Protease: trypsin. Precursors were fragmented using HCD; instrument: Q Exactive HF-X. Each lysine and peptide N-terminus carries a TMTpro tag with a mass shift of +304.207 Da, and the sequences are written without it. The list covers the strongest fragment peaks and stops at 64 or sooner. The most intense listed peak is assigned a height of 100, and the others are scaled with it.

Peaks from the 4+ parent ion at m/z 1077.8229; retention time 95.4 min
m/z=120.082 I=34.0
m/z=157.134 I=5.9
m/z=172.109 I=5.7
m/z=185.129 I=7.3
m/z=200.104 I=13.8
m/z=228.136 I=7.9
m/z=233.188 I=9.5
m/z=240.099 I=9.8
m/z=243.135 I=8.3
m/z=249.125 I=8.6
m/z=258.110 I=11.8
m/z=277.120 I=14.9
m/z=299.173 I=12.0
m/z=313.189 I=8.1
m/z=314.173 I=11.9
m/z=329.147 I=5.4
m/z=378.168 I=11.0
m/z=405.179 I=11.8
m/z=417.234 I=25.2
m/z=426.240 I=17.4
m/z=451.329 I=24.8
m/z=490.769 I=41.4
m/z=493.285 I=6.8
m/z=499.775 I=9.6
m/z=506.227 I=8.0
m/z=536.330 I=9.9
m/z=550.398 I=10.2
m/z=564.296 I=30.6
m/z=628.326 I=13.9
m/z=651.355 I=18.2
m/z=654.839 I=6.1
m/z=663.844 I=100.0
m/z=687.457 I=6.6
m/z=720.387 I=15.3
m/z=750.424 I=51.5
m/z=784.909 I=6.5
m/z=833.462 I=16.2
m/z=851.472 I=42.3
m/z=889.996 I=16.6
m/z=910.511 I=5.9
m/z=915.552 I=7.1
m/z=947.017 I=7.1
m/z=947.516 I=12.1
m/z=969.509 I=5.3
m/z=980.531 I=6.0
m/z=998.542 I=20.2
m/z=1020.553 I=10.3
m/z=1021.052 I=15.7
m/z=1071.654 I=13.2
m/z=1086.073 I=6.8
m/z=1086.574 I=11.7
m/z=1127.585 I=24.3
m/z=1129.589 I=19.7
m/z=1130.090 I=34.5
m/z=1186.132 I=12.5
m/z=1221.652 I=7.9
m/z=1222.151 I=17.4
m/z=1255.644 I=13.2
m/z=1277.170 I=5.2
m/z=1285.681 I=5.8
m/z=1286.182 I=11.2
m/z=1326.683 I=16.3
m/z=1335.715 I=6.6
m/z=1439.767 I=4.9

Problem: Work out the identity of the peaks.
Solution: 451.33 (y(1) +K) | 550.40 (y(2) +V) | 687.46 (y(3) +H) | 915.55 (y(5) +PM) | 1071.65 (y(6) +R) | 536.33 (y(6)++) | 890.00 (y(12)++) | 947.02 (y(13)++ +N) | 1020.55 (y(14)++ +F) | 1086.07 (y(15)++ +M) | 1129.59 (y(16)++ +S) | 1186.13 (y(17)++ +I) | 1221.65 (y(18)++ +A) | 1285.68 (y(19)++ +Q) | 493.29 (b(2) +GM) | 651.36 (b(4) +GT) | 750.42 (b(5) +V) | 851.47 (b(6) +T) | 998.54 (b(7) +F) | 1127.59 (b(8) +E) | 1255.64 (b(9) +Q) | 1326.68 (b(10) +A) | 1439.77 (b(11) +I) | 1277.17 (y(19)-NH3++) | 833.46 (b(6)-H2O) | 980.53 (b(7)-H2O) | 157.13 (int(AI-CO)) | 172.11 (int(QA-CO)) | 185.13 (int(AI)) | 200.10 (int(QA)) | 228.14 (int(VQ)) | 240.10 (int(EQ-H2O)) | 243.14 (int(IE)) | 249.13 (int(TF)) | 258.11 (int(EQ)) | 277.12 (int(FE)) | 299.17 (int(AVQ)) | 313.19 (int(QAI)) | 314.17 (int(AIE)) | 329.15 (int(EQA)) | 378.17 (int(TFE)) | 405.18 (int(FEQ)) | 506.23 (int(TFEQ)) | 120.08 (immonium F) | 947.52 (y(13)++ 13C) | 1021.05 (y(14)++ 13C) | 1086.57 (y(15)++ 13C) | 1130.09 (y(16)++ 13C) | 1222.15 (y(18)++ 13C) | 1286.18 (y(19)++ 13C)

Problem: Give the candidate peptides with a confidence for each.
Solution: GMGTVTFEQAIEAVQAISMFNGQFLFDRPMHVK - 99%

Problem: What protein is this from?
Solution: Myelin expression factor 2 (Myef2, Q8C854), residues 265 to 297.